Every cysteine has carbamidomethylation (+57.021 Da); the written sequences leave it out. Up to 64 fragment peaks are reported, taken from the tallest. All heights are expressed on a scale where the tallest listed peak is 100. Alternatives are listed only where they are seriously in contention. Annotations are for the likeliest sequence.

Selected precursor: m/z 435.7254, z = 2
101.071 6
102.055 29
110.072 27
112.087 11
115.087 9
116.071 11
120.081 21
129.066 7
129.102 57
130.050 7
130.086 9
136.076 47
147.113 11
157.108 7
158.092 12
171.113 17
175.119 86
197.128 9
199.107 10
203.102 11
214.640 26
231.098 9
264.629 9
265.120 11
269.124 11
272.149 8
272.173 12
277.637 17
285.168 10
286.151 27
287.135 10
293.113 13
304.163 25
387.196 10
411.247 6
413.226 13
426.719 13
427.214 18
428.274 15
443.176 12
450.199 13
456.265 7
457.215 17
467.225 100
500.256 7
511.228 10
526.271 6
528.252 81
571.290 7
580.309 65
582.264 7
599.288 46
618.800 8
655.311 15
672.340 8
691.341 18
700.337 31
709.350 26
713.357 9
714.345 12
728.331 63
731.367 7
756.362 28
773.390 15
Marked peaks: [(175.119, "y1 +R"), (272.173, "y2 +P"), (428.274, "y3 +R"), (272.149, "y4++ +D"), (672.340, "y5 +E"), (773.390, "y6 +T"), (387.196, "y6++"), (199.107, "b2 +PT"), (443.176, "b4 +ED"), (599.288, "b5 +R"), (157.108, "y1-H2O"), (158.092, "y1-NH3"), (411.247, "y3-NH3"), (526.271, "y4-NH3"), (655.311, "y5-NH3"), (756.362, "y6-NH3"), (171.113, "a2"), (426.719, "precursor-H2O++"), (427.214, "precursor-NH3++"), (102.055, "imm. E"), (112.087, "imm. R-NH3")]
Candidate: PTEDRPR, very strong, 99%
Mods: none; Formula: C35H59N13O13; Theoretical neutral mass: 869.4355 Da; Error: +0.8 ppm; Bonds covered: 6 of 6; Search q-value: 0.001; Stretches of unproven order: none

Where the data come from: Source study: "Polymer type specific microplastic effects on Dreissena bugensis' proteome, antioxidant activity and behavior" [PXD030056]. Organism of origin: Dreissena rostriformis bugensis. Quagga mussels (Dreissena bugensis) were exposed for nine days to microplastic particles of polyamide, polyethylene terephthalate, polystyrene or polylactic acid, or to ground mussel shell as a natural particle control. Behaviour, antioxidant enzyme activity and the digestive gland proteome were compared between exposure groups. Recorded for this sample: material: digestive gland. Protease used: trypsin. Instrument of acquisition: Q Exactive HF-X.